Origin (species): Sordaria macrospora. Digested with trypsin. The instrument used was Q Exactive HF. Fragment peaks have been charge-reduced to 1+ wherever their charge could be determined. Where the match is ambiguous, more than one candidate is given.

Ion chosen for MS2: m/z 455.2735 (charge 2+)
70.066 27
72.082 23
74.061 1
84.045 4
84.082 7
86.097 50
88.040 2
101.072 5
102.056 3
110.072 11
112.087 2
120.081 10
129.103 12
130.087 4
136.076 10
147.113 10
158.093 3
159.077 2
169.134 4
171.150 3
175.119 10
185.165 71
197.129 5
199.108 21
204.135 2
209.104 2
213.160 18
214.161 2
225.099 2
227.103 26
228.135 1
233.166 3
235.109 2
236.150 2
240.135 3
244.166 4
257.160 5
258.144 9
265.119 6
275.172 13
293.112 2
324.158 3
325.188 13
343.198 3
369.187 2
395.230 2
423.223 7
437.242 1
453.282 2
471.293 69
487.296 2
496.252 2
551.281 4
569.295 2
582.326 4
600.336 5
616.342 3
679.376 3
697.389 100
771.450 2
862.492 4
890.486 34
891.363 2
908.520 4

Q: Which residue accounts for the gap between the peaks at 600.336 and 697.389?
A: A difference of 97.053 is observed; it matches proline (P), residue mass 97.053.

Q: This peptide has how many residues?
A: 8 residues.

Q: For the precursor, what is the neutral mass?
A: Neutral mass: 908.532 Da; formula: (m/z − 1.00728) × 2.

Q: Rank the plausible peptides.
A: LVPEPVQK (0.98)

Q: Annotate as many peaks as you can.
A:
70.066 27 immonium P
72.082 23 immonium V
74.061 1 ?
84.045 4 immonium E-H2O
84.082 7 immonium K-NH3
86.097 50 immonium L/I
88.040 2 ?
101.072 5 immonium Q
102.056 3 immonium E
110.072 11 ?
112.087 2 ?
120.081 10 ?
129.103 12 y1-H2O
130.087 4 y1-NH3
136.076 10 ?
147.113 10 y1
158.093 3 ?
159.077 2 ?
169.134 4 internal VP-CO
171.150 3 ?
175.119 10 ?
185.165 71 a2
197.129 5 internal VP
199.108 21 internal PE-CO
204.135 2 ?
209.104 2 ?
213.160 18 b2
214.161 2 ?
225.099 2 ?
227.103 26 internal PE
228.135 1 internal VQ
233.166 3 ?
235.109 2 ?
236.150 2 y4^2
240.135 3 ?
244.166 4 ?
257.160 5 y2-H2O
258.144 9 y2-NH3
265.119 6 ?
275.172 13 y2
293.112 2 ?
324.158 3 internal PEP
325.188 13 internal PVQ
343.198 3 ?
369.187 2 ?
395.230 2 ?
423.223 7 internal VPEP
437.242 1 ?
453.282 2 y4-H2O
471.293 69 y4
487.296 2 ?
496.252 2 ?
551.281 4 internal PEPVQ
569.295 2 ?
582.326 4 y5-H2O
600.336 5 y5
616.342 3 ?
679.376 3 y6-H2O
697.389 100 y6
771.450 2 ?
862.492 4 ?
890.486 34 ?
891.363 2 ?
908.520 4 ?